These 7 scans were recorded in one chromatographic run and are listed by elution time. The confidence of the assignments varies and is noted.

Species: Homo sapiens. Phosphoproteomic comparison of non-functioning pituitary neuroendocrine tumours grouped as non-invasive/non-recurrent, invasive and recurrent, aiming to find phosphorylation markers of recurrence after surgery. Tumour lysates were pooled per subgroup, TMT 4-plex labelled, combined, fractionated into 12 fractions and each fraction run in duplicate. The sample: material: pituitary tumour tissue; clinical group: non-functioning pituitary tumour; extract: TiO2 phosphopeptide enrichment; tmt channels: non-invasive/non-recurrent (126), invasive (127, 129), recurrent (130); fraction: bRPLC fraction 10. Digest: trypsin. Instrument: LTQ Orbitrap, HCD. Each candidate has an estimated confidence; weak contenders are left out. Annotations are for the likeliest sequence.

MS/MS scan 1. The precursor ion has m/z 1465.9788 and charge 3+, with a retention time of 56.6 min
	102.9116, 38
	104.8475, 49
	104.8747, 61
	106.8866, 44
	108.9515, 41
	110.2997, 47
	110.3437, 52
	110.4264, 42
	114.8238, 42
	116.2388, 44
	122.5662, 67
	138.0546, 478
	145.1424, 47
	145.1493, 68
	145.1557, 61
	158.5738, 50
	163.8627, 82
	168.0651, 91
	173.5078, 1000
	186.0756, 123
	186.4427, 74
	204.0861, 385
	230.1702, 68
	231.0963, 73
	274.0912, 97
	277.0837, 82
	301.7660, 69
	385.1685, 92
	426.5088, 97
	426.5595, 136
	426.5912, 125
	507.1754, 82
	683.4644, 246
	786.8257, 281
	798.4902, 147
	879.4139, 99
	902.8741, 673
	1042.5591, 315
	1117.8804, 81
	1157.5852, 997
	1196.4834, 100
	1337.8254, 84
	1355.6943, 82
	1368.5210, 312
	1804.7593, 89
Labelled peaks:
| m/z | ion |
|---|---|
| 1196.4834 | y10 |
| 1368.5210 | y12 +GD |
| 1804.7593 | y16 |
| 902.8741 | y16++ |
| 683.4644 | b5 |
| 798.4902 | b6 +D |
| 1042.5591 | b8 +ED |
| 1157.5852 | b9 +D |
| 1355.6943 | b11 +PT |
| 385.1685 | internal-DPTA |
| 507.1754 | internal-TEEM[+15.9949] |
| 230.1702 | tag ion |
Potential peptides:
1) [+229.1629]-LGLGIDEDDPTADDTSAAVTEEM[+15.9949]PPLEGDDDTSRMEEVD	60%

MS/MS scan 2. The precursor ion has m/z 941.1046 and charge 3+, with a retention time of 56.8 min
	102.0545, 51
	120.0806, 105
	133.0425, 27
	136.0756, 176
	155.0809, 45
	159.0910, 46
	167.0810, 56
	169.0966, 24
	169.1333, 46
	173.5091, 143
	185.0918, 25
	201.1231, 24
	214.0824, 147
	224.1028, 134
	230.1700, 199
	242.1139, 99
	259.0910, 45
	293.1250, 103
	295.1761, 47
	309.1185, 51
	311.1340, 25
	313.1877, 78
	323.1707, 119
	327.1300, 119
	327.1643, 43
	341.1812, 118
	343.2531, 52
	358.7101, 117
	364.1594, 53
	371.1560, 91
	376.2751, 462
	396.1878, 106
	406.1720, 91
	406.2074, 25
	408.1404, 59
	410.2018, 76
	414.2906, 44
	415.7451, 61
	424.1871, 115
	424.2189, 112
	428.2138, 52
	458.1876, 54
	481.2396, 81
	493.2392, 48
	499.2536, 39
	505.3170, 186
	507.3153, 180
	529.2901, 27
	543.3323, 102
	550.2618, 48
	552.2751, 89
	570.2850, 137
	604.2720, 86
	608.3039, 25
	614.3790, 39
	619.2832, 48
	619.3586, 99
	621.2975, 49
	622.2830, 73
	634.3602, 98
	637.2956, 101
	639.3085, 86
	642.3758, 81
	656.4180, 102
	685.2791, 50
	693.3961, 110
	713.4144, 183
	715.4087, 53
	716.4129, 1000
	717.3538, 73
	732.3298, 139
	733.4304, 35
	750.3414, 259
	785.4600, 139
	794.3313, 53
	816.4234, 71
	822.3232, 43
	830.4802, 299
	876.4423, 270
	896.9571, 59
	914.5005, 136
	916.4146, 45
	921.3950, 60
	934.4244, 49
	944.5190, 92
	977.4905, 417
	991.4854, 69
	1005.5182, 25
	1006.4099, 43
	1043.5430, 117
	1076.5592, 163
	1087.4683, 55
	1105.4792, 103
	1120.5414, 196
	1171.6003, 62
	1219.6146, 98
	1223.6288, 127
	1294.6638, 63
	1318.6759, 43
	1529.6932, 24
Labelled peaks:
| m/z | ion |
|---|---|
| 376.2751 | y1 +K[+229.1629] |
| 507.3153 | y2 +M |
| 693.3961 | y3 +W |
| 343.2531 | b1 +[+229.1629]-I |
| 414.2906 | b2 +A |
| 543.3323 | b3 +E |
| 656.4180 | b4 +L |
| 785.4600 | b5 +E |
| 914.5005 | b6 +E |
| 1043.5430 | b7 +E |
| 1171.6003 | b8 +Q |
| 991.4854 | y6-H3PO4 |
| 102.0545 | imm(E) |
| 159.0910 | imm(W) |
| 230.1700 | tag ion |
Potential peptides:
1) [+229.1629]-IAELEEEQSQGSTTNS[+79.9663]DWMK[+229.1629]	75%
2) [+229.1629]-IAELEEEQSQGS[+79.9663]TTNSDWMK[+229.1629]	5%
3) [+229.1629]-IAELEEEQS[+79.9663]QGSTTNSDWMK[+229.1629]	5%

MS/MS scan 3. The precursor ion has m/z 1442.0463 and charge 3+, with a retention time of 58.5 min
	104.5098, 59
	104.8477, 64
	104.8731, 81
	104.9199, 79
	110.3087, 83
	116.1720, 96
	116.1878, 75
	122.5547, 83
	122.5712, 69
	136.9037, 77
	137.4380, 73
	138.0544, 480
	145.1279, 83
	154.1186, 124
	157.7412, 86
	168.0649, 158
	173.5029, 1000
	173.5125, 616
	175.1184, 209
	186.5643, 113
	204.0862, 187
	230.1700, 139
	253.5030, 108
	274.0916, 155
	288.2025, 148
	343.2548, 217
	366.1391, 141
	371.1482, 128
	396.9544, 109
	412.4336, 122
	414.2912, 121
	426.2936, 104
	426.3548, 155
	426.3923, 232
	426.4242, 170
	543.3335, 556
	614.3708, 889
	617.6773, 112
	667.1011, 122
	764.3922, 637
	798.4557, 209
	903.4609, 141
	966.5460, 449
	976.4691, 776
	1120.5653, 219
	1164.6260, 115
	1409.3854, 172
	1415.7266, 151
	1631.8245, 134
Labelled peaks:
| m/z | ion |
|---|---|
| 175.1184 | y1 +R |
| 288.2025 | y2 +L |
| 764.3922 | y6 |
| 976.4691 | y8 +PD |
| 343.2548 | b1 +[+229.1629]-L |
| 414.2912 | b2 +A |
| 543.3335 | b3 +E |
| 614.3708 | b4 +A |
| 798.4557 | b6 +PS |
| 966.5460 | b8 +PA |
| 1120.5653 | y21-H3PO4++ |
| 1409.3854 | precursor-H3PO4+++ |
| 230.1700 | tag ion |
Potential peptides:
1) [+229.1629]-LAEAPSPAPTPSPTPVEDLGPQTSTSPGRLS[+79.9663]PDFAEELR	60%
2) [+229.1629]-LAEAPSPAPTPSPTPVEDLGPQTSTS[+79.9663]PGRLSPDFAEELR	15%
3) [+229.1629]-LAEAPSPAPTPSPTPVEDLGPQTS[+79.9663]TSPGRLSPDFAEELR	5%

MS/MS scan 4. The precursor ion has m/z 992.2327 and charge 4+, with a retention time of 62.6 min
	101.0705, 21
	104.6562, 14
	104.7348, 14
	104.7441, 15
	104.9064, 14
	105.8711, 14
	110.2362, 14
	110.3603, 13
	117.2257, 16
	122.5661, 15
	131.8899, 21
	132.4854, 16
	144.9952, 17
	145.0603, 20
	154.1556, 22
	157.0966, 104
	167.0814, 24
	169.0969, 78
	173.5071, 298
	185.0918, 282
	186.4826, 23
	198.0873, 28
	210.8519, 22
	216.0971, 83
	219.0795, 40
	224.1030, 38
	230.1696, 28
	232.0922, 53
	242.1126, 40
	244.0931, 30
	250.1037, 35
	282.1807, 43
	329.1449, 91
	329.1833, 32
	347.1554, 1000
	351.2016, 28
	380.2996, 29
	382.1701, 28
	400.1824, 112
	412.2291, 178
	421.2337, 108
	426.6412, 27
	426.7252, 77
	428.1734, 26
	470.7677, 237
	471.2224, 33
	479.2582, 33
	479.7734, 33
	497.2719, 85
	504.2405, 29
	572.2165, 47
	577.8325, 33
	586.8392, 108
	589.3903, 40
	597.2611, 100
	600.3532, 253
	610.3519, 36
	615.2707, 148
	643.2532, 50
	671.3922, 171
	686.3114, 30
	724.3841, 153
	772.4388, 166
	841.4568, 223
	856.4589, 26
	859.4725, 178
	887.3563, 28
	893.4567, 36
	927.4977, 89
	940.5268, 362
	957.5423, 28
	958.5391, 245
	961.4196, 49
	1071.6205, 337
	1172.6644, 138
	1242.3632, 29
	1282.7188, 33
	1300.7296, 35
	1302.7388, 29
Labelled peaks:
| m/z | ion |
|---|---|
| 250.1037 | y3 +SGS |
| 347.1554 | y4 +P |
| 961.4196 | y10 |
| 600.3532 | b4 |
| 671.3922 | b5 +A |
| 772.4388 | b6 +T |
| 859.4725 | b7 +S |
| 958.5391 | b8 +V |
| 1071.6205 | b9 +L |
| 1172.6644 | b10 +T |
| 1300.7296 | b11 +Q |
| 145.0603 | y2-H2O |
| 232.0922 | y3-H2O |
| 329.1449 | y4-H2O |
| 841.4568 | b7-H2O |
| 940.5268 | b8-H2O |
| 1282.7188 | b11-H2O |
| 157.0966 | internal-PS-CO |
| 167.0814 | internal-PS-H2O |
| 169.0969 | internal-PA |
| 185.0918 | internal-PS |
| 198.0873 | internal-QS-H2O |
| 216.0971 | internal-QS |
| 219.0795 | internal-M[+15.9949]A |
| 224.1030 | internal-PSG-H2O |
| 242.1126 | internal-PSG |
| 244.0931 | internal-DQ |
| 282.1807 | internal-PAL |
| 329.1833 | internal-LSQ |
| 400.1824 | internal-PSSQ |
| 497.2719 | internal-PALSQ |
| 610.3519 | internal-PALSQI |
| 615.2707 | internal-PSSQSQ |
| 101.0705 | imm(Q) |
| 230.1696 | tag ion |
Potential peptides:
1) [+229.1629]-AEAVATSVLTQM[+15.9949]ADQSTEPALSQIVM[+15.9949]APSSQSQPSGS	90%
Formula: C161[13C]4H274N43[15N]O64S2 | Calculated monoisotopic mass: 3964.9084 Da | Matched intensity: 67% | Order not fixed by the main ion series: A1-V4, M12-A27, P28-Q33, S35-S37

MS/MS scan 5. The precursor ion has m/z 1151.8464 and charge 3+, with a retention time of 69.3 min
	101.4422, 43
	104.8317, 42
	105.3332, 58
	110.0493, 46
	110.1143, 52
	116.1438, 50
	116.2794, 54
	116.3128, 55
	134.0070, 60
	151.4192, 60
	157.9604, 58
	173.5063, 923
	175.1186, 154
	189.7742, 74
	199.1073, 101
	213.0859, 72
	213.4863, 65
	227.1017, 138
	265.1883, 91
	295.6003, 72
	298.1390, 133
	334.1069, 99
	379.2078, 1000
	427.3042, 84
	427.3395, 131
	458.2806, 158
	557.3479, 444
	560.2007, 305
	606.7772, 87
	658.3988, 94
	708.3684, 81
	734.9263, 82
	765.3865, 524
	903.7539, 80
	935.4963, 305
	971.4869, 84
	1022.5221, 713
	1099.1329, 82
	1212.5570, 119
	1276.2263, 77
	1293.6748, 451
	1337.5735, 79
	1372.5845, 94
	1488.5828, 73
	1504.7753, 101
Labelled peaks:
| m/z | ion |
|---|---|
| 175.1186 | y1 +R |
| 379.2078 | y3 +GF |
| 708.3684 | y6 +TLD |
| 765.3865 | y7 +G |
| 935.4963 | y9 +GI |
| 1022.5221 | y10 +S |
| 1293.6748 | y13 +GTL |
| 458.2806 | b2 +[+229.1629]-EV |
| 557.3479 | b3 +V |
| 658.3988 | b4 +T |
| 1488.5828 | b11 |
| 1504.7753 | y15-NH3 |
| 971.4869 | b7-H3PO4 |
| 199.1073 | internal-PE-CO |
| 227.1017 | internal-PE |
| 298.1390 | internal-PEA |
| 334.1069 | internal-AM[+15.9949]D |
| 560.2007 | internal-PEAM[+15.9949]D |
Potential peptides:
1) [+229.1629]-EVVTS[+79.9663]EDGSDC[+57.0215]PEAM[+15.9949]DLGTLSGIGTLDGFR	80%
2) [+229.1629]-EVVTSEDGS[+79.9663]DC[+57.0215]PEAM[+15.9949]DLGTLSGIGTLDGFR	5%

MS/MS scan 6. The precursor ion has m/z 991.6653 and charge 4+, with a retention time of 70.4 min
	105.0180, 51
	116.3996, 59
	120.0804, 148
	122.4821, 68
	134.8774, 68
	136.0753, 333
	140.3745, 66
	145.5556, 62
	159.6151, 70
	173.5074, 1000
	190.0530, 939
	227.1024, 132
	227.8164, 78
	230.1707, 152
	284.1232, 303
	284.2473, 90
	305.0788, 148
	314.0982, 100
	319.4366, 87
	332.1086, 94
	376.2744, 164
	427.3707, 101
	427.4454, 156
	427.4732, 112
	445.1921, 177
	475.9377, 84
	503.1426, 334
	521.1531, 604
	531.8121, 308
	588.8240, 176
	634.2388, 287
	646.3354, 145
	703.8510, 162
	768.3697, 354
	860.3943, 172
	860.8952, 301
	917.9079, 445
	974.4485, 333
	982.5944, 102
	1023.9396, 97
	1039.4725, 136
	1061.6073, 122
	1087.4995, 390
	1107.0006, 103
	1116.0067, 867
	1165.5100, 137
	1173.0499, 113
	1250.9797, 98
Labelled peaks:
| m/z | ion |
|---|---|
| 376.2744 | y1 +K[+229.1629] |
| 1061.6073 | y7 |
| 588.8240 | y8++ +D |
| 646.3354 | y9++ +D |
| 703.8510 | y10++ +D |
| 768.3697 | y11++ +E |
| 190.0530 | b1 +[+42.0106]-M[+15.9949] |
| 305.0788 | b2 +D |
| 521.1531 | b4 +TD |
| 634.2388 | b5 +L |
| 860.3943 | y13-H3PO4++ |
| 917.9079 | y14-H3PO4++ |
| 974.4485 | y15-H3PO4++ |
| 1087.4995 | y17-H3PO4++ |
| 1116.0067 | y18-H3PO4++ |
| 503.1426 | b4-H2O |
| 227.1024 | internal-PE |
| 284.1232 | internal-GPE |
| 314.0982 | internal-DTD-H2O |
| 332.1086 | internal-DTD |
| 445.1921 | internal-DTDL |
| 120.0804 | imm(F) |
| 136.0753 | imm(Y) |
| 230.1707 | tag ion |
| 860.8952 | y13-H3PO4++ 13C |
Potential peptides:
1) [+42.0106]-M[+15.9949]DTDLYDEFGNYIGPELDS[+79.9663]DEDDDELGRETK[+229.1629]	99%
Formula: C161[13C]4H245N37[15N]O71PS | Calculated monoisotopic mass: 3962.6292 Da | Matched intensity: 69% | Order not fixed by the main ion series: T3-D4, Y6-D20, E25-T30

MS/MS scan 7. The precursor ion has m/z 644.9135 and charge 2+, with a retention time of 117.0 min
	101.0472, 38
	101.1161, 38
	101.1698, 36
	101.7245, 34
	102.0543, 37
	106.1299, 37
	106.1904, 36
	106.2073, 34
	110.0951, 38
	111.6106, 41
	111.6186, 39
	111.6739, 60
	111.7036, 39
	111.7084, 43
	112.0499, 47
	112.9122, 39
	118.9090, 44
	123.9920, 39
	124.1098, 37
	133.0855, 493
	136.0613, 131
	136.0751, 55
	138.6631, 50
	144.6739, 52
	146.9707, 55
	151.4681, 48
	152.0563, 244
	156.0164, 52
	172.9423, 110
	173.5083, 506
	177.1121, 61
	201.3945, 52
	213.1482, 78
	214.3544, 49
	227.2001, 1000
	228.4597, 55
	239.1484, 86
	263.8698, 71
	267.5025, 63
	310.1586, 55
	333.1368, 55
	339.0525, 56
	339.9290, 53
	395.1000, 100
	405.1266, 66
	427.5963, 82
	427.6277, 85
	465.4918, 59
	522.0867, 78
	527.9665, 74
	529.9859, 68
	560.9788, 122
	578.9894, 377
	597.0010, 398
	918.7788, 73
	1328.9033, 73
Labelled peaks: no assignments
Potential peptides: unidentified